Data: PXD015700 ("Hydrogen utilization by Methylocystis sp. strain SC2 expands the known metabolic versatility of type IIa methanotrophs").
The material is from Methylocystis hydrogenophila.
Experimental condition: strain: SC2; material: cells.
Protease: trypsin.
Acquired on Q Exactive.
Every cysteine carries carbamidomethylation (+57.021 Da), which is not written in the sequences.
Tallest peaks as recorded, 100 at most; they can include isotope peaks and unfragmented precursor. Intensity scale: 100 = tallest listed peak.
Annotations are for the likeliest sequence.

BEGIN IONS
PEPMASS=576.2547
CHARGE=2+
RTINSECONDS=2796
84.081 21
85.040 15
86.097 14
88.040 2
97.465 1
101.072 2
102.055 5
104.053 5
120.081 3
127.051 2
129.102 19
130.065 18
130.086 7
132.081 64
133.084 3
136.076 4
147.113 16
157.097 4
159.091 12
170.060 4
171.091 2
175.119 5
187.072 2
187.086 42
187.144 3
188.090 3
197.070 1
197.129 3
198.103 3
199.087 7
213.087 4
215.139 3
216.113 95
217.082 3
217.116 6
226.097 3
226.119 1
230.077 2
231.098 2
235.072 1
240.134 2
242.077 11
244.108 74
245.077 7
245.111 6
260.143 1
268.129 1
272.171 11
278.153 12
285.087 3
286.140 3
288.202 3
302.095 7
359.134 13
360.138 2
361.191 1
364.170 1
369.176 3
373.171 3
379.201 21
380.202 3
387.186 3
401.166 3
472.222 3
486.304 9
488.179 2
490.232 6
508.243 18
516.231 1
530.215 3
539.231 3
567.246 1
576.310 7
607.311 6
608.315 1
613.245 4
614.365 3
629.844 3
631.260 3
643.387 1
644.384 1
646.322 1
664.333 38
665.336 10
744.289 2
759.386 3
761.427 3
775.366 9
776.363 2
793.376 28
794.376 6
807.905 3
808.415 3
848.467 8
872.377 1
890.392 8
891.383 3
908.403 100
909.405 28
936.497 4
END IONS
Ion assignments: 84.081 = imm. K-NH3 | 88.040 = imm. D | 102.055 = imm. E | 104.053 = imm. M | 129.102 = y1-H2O | 130.086 = y1-NH3 | 147.113 = y1 | 157.097 = int(GV) | 159.091 = imm. W | 187.072 = int(EG) | 213.087 = int(ET-H2O) | 216.113 = a2 | 217.082 = int(DE-CO) | 217.116 = a2+i | 226.097 = b2-H2O | 231.098 = int(ET) | 244.108 = b2 | 245.077 = int(DE) | 245.111 = b2+i | 260.143 = y2-H2O | 268.129 = int(EGV-H2O) | 278.153 = y2 | 286.140 = int(EGV) | 359.134 = b3 | 360.138 = b3+i | 361.191 = y3-H2O | 379.201 = y3 | 380.202 = y3+i | 387.186 = int(GVET) | 401.166 = int(DEGV) | 488.179 = b4 | 490.232 = y4-H2O | 508.243 = y4 | 539.231 = y9-NH3^2 | 567.246 = precursor-H2O^2 | 607.311 = y5 | 608.315 = y5+i | 646.322 = y6-H2O | 664.333 = y6 | 665.336 = y6+i | 775.366 = y7-H2O | 776.363 = y7-H2O+i | 793.376 = y7 | 794.376 = y7+i | 890.392 = y8-H2O | 891.383 = y8-NH3 | 908.403 = y8 | 909.405 = y8+i
Rank 1: GWDEGVETMK
Reliability: near certain
Formula: C49H74N12O18S
Theoretical neutral mass: 1150.4965 Da
Precursor mass error: -1.4 ppm
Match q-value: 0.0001